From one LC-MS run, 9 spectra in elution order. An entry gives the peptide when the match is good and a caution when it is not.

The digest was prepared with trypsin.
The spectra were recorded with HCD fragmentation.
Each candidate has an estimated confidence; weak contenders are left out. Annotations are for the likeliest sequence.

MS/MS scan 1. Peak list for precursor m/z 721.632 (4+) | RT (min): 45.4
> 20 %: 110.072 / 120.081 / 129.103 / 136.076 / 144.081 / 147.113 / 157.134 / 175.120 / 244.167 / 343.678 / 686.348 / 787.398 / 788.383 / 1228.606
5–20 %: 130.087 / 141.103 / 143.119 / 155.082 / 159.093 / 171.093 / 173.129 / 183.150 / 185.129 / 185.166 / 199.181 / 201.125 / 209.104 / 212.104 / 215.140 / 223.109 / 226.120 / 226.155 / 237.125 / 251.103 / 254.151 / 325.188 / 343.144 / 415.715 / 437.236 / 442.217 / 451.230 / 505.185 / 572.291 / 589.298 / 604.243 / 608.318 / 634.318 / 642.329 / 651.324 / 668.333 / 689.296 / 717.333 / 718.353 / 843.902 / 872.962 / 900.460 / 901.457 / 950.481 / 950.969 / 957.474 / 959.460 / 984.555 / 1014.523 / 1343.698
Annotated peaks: 147.113 [y1 +K]; 244.167 [y2 +P]; 589.298 [y6]; 686.348 [y7 +P]; 343.678 [y7(2+)]; 787.398 [y8 +T]; 1228.606 [y12]; 900.460 [y25(3+)]; 185.129 [b2 +AL]; 689.296 [b6]; 788.383 [b7 +V]; 901.457 [b8 +L]; 451.230 [b8(2+)]; 572.291 [b10(2+) +LE]; 651.324 [b12(2+) +GT]; 129.103 [y1-H2O]; 130.087 [y1-NH3]; 226.155 [y2-H2O]; 668.333 [y7-H2O]; 642.329 [b12-H2O(2+)]; 157.134 [a2]; 155.082 [int(PG)]; 173.129 [int(VT-CO)]; 201.125 [int(VT)]; 212.104 [int(PN)]; 215.140 [int(TL)]; 343.144 [int(PNM)]; 110.072 [imm. H]
Best match: ALN[+0.9840]DHHVLLEGTLLKPNMVTPGSNSPK (confidence 90%)
Formula: C126H207N35O40S

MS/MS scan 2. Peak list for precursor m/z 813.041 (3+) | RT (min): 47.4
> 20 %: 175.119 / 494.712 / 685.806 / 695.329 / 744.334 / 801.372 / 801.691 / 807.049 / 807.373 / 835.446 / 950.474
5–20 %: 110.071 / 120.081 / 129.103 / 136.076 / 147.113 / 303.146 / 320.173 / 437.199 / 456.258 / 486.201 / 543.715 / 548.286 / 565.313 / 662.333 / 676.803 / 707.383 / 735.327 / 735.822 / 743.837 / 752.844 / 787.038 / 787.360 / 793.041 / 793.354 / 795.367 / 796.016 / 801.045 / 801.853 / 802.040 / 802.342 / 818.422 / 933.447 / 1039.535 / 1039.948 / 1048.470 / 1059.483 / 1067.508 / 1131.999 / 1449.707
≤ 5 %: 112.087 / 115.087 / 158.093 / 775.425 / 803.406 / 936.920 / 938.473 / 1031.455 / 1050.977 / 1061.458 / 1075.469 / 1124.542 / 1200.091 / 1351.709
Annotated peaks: 175.119 [y1 +R]; 707.383 [y6]; 835.446 [y7 +Q]; 950.474 [y8 +D]; 685.806 [y12(2+)]; 1059.483 [y18(2+)]; 320.173 [b2 +YR]; 548.286 [b4 +VE]; 662.333 [b5 +N]; 775.425 [b6 +L]; 938.473 [b7 +Y]; 1067.508 [b8 +E]; 1124.542 [b9 +G]; 744.334 [b12(2+) +PLD[+37.9469]]; 801.853 [b13(2+) +D]; 1039.948 [b17(2+)]; 1075.469 [b18(2+) +A]; 1131.999 [b19(2+) +I]; 158.093 [y1-NH3]; 456.258 [y4-NH3]; 818.422 [y7-NH3]; 933.447 [y8-NH3]; 543.715 [y9-NH3(2+)]; 676.803 [y12-H2O(2+)]; 936.920 [y16-NH3(2+)]; 1050.977 [y18-NH3(2+)]; 303.146 [b2-NH3]; 735.327 [b12-H2O(2+)]; 735.822 [b12-NH3(2+)]; 807.049 [prec-H2O(3+)]; 807.373 [prec-NH3(3+)]; 112.087 [imm. R-NH3]; 136.076 [imm. Y]
Best match: YRVENLYEGPLDDQYANAIR and a calcium ion in place of two protons (+37.947 Da), position not fixed by the fragments (confidence 90%)

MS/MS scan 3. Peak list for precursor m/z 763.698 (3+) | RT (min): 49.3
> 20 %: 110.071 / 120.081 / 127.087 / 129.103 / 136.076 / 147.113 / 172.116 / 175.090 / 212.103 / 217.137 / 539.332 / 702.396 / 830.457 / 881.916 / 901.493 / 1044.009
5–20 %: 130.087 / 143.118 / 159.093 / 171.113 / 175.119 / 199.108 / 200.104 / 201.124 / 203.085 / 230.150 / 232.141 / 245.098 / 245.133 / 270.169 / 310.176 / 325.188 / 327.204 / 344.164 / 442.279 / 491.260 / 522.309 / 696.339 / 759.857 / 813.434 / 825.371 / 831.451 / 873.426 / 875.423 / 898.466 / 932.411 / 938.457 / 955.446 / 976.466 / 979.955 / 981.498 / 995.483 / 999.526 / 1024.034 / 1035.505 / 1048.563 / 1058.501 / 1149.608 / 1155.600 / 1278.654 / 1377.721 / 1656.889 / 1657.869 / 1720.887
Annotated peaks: 147.113 [y1 +K]; 310.176 [y2 +Y]; 932.411 [y9]; 759.857 [y14(2+)]; 825.371 [y15(2+) +M]; 881.916 [y16(2+) +L]; 938.457 [y17(2+) +I]; 995.483 [y18(2+) +N]; 1044.009 [y19(2+) +P]; 696.339 [y19(3+)]; 203.085 [b2 +AM]; 129.103 [y1-H2O]; 130.087 [y1-NH3]; 1035.505 [y19-NH3(2+)]; 175.090 [a2]; 200.104 [int(AGA)]; 325.188 [int(PNI)]; 120.081 [imm. F]; 136.076 [imm. Y]
Best match: AMPNILMFRPADGNETAGAYK with a sodium ion in place of a proton (+21.982 Da) (unlocalised) (confidence 40%)

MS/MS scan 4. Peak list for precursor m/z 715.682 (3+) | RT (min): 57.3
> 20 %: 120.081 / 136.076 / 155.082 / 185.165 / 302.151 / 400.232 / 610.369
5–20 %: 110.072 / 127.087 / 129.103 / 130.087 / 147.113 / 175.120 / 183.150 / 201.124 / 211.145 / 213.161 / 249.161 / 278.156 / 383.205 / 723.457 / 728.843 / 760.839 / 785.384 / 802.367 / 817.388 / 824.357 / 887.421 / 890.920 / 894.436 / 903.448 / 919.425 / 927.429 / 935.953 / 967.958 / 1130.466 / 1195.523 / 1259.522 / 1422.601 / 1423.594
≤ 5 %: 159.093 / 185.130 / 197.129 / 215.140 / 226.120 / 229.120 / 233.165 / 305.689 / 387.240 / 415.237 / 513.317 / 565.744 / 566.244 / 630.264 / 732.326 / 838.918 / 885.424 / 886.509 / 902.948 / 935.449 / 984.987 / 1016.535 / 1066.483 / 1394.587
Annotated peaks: 175.120 [y1 +R]; 400.232 [y3 +PQ]; 513.317 [y4 +I]; 610.369 [y5 +P]; 305.689 [y5(2+)]; 723.457 [y6 +I]; 886.509 [y7 +Y]; 1130.466 [b9]; 1259.522 [b10 +E]; 1422.601 [b11 +Y]; 383.205 [y3-NH3]; 1066.483 [b9-CH4SO]; 1195.523 [b10-CH4SO]; 249.161 [a2]; 1394.587 [a11]; 183.150 [int(IP-CO)]; 211.145 [int(IP)]; 226.120 [int(PQ)]; 136.076 [imm. Y]; 1423.594 [b11 13C]
Best match: IYQLM[+15.9949]DNVDEYIPIPQR + a sodium ion in place of a proton (+21.982 Da) (site open) (confidence 40%)

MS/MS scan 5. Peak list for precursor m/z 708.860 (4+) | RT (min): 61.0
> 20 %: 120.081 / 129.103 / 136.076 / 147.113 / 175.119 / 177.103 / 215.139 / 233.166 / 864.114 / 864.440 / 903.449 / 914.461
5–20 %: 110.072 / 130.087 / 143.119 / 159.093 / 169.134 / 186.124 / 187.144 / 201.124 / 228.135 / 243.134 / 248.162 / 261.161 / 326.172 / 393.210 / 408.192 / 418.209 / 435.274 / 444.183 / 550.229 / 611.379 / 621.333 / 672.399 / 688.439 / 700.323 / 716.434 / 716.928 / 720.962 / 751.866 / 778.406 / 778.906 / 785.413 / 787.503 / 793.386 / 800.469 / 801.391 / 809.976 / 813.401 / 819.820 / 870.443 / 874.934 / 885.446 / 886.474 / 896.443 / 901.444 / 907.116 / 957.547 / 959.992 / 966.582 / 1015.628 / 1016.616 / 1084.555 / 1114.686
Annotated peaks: 175.119 [y1 +R]; 418.209 [y3 +QD]; 793.386 [y6 +FVE]; 751.866 [y12(2+)]; 801.391 [y13(2+) +V]; 874.934 [y14(2+) +F]; 903.449 [y15(2+) +G]; 959.992 [y16(2+) +L]; 864.114 [y22(3+)]; 907.116 [y23(3+) +E]; 243.134 [b2 +LE]; 700.323 [b6]; 813.401 [b7 +I]; 914.461 [b8 +T]; 1084.555 [b10 +LG]; 896.443 [b8-H2O]; 215.139 [a2]; 785.413 [a7]; 120.081 [imm. F]
Best match: LEGERDITLGFVD[-18.0106]LLRDDFVEQDR (confidence 30%); alternatively LEGERDITLGFVDLLRD[-18.0106]DFVEQDR (confidence 30%); alternatively LEGERDITLGFVDLLRDD[-18.0106]FVEQDR (confidence 30%)

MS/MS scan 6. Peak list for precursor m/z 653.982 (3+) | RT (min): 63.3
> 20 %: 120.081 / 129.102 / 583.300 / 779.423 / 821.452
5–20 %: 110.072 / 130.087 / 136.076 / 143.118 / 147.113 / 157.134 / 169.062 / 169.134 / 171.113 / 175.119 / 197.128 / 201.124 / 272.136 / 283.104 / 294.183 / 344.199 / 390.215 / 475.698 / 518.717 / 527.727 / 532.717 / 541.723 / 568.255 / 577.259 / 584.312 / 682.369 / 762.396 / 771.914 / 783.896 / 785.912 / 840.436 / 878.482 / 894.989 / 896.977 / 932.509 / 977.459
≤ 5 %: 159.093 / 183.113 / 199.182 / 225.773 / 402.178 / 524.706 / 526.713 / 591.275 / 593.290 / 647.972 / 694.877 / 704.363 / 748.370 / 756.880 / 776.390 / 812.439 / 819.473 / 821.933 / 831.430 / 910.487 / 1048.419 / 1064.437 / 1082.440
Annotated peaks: 175.119 [y1 +R]; 583.300 [y4 +FFN]; 682.369 [y5 +V]; 779.423 [y6 +P]; 390.215 [y6(2+)]; 878.482 [y7 +V]; 756.880 [y13(2+)]; 272.136 [y2-NH3]; 762.396 [y6-NH3]; 748.370 [y13-NH3(2+)]; 169.062 [b2-H2O]; 283.104 [b3-H2O]; 1064.437 [b10-H2O]; 647.972 [prec-H2O(3+)]; 169.134 [int(VP-CO)]; 197.128 [int(VP)]; 344.199 [int(PVF)]; 120.081 [imm. F]
Best match: EGNFDLVGNNVPVFFNR with a sodium ion in place of a proton (+21.982 Da); the site is not settled (confidence 40%)

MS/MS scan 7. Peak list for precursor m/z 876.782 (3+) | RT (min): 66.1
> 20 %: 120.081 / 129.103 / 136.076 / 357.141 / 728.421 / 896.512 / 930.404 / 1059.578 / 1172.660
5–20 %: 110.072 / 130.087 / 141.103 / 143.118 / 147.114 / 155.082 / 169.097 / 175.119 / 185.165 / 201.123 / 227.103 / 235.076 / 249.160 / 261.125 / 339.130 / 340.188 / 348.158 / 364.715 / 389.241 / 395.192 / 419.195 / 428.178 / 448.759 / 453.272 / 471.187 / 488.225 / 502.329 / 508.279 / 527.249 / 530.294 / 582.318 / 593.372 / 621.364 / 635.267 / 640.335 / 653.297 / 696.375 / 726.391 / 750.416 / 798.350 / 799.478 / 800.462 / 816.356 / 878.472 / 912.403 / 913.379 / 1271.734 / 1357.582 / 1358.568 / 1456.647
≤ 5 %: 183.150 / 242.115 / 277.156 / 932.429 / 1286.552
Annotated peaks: 147.114 [y1 +K]; 389.241 [y3 +LE]; 502.329 [y4 +L]; 728.421 [y6 +PQ[+0.9840]]; 364.715 [y6(2+)]; 896.512 [y8 +PA]; 448.759 [y8(2+)]; 1059.578 [y9 +Y]; 530.294 [y9(2+)]; 1172.660 [y10 +I]; 1271.734 [y11 +V]; 235.076 [b2 +M[+15.9949]S]; 348.158 [b3 +I]; 419.195 [b4 +A]; 653.297 [b6 +SF]; 816.356 [b7 +Y]; 930.404 [b8 +N]; 1286.552 [b12]; 1357.582 [b13 +A]; 1456.647 [b14 +V]; 129.103 [y1-H2O]; 130.087 [y1-NH3]; 488.225 [b5-H2O]; 798.350 [b7-H2O]; 912.403 [b8-H2O]; 913.379 [b8-NH3]; 141.103 [int(PA-CO)]; 155.082 [int(PG)]; 169.097 [int(PA)]; 201.123 [int(SI)]; 227.103 [int(PQ[+0.9840])]; 242.115 [int(PGS)]; 249.160 [int(IY-CO)]; 261.125 [int(YP)]; 277.156 [int(IY)]; 340.188 [int(PQ[+0.9840]L)]; 357.141 [int(PGSD)]; 395.192 [int(PAPQ[+0.9840])]; 428.178 [int(PGSDA)]; 453.272 [int(PQ[+0.9840]LL)]; 508.279 [int(PAPQ[+0.9840]L)]; 527.249 [int(PGSDAV)]; 582.318 [int(PQ[+0.9840]LLE)]; 621.364 [int(PAPQ[+0.9840]LL)]; 120.081 [imm. F]; 136.076 [imm. Y]
Best match: M[+15.9949]SIASFYNPGSDAVIYPAPQ[+0.9840]LLEK (confidence 90%)
Formula: C120H182N26O38S

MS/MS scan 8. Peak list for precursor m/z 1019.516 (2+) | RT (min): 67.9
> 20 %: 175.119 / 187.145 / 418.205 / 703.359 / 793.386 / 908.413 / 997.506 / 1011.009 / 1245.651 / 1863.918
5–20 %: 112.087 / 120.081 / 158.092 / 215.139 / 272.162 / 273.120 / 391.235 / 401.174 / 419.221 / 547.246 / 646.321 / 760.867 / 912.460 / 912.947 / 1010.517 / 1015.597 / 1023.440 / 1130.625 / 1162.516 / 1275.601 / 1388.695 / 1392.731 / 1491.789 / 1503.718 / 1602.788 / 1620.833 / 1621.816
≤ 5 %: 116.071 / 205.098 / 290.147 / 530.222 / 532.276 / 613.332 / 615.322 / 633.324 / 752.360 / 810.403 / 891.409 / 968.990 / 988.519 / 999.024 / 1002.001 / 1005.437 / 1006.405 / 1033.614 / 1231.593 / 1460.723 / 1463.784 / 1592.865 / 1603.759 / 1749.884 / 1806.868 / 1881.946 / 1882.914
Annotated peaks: 175.119 [y1 +R]; 290.147 [y2 +D]; 418.205 [y3 +Q]; 547.246 [y4 +E]; 646.321 [y5 +V]; 793.386 [y6 +F]; 908.413 [y7 +D]; 1023.440 [y8 +D]; 703.359 [y11(2+) +LLR]; 760.867 [y12(2+) +D]; 810.403 [y13(2+) +V]; 912.460 [y15(2+) +GF]; 968.990 [y16(2+) +L]; 215.139 [b2 +TL]; 272.162 [b3 +G]; 633.324 [b6 +FVD]; 1015.597 [b9 +LLR]; 1130.625 [b10 +D]; 1245.651 [b11 +D]; 1392.731 [b12 +F]; 1491.789 [b13 +V]; 1620.833 [b14 +E]; 1863.918 [b16 +QD]; 158.092 [y1-NH3]; 273.120 [y2-NH3]; 530.222 [y4-NH3]; 1005.437 [y8-H2O]; 1006.405 [y8-NH3]; 1162.516 [y9-NH3]; 1275.601 [y10-NH3]; 1388.695 [y11-NH3]; 1503.718 [y12-NH3]; 752.360 [y12-NH3(2+)]; 1806.868 [y15-NH3]; 187.145 [a2]; 1463.784 [a13]; 1010.517 [prec-H2O(2+)]; 1011.009 [prec-NH3(2+)]; 205.098 [int(GF)]; 112.087 [imm. R-NH3]; 120.081 [imm. F]
Best match: TLGFVDLLRDDFVEQDR (confidence 99%)
Formula: C90H140N24O30

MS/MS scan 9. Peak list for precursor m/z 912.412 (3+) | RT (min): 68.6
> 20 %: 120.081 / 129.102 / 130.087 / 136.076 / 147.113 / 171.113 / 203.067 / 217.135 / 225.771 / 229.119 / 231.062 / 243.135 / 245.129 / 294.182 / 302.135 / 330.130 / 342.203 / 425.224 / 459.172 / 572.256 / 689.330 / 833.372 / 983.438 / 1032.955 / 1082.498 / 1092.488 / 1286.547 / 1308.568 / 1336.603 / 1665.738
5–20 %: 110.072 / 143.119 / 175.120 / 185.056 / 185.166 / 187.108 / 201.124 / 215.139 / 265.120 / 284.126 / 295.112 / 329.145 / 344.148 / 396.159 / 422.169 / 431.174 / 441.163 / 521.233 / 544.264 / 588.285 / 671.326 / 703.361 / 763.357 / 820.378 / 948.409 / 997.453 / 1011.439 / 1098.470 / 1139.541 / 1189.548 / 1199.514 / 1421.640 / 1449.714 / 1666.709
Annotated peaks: 147.113 [y1 +K]; 294.182 [y2 +F]; 425.224 [y3 +M]; 588.285 [y4 +Y]; 689.330 [y5 +T]; 820.378 [y6 +M]; 983.438 [y7 +Y]; 1098.470 [y8 +D]; 1199.514 [y9 +T]; 1286.547 [y10 +S]; 997.453 [y16(2+)]; 1032.955 [y17(2+) +A]; 1082.498 [y18(2+) +V]; 231.062 [b2 +DD]; 330.130 [b3 +V]; 459.172 [b4 +E]; 572.256 [b5 +L]; 671.326 [b6 +V]; 1092.488 [b10]; 1189.548 [b11 +P]; 1336.603 [b12 +F]; 1449.714 [b13 +I]; 129.102 [y1-H2O]; 130.087 [y1-NH3]; 441.163 [b4-H2O]; 203.067 [a2]; 302.135 [a3]; 544.264 [a5]; 143.119 [int(VA-CO)]; 171.113 [int(VA)]; 201.124 [int(IS)]; 215.139 [int(EL-CO)]; 217.135 [int(PF-CO)]; 229.119 [int(VE)]; 243.135 [int(EL)]; 245.129 [int(PF)]; 265.120 [int(TY)]; 295.112 [int(YM)]; 342.203 [int(VEL)]; 344.148 [int(DVE)]; 396.159 [int(YMT)]; 422.169 [int(AVND[+21.9819])]; 120.081 [imm. F]; 136.076 [imm. Y]
Best match: DDVELVAVNDPFISTDYMTYMFK + a sodium ion in place of a proton (+21.982 Da) (site open) (confidence 90%)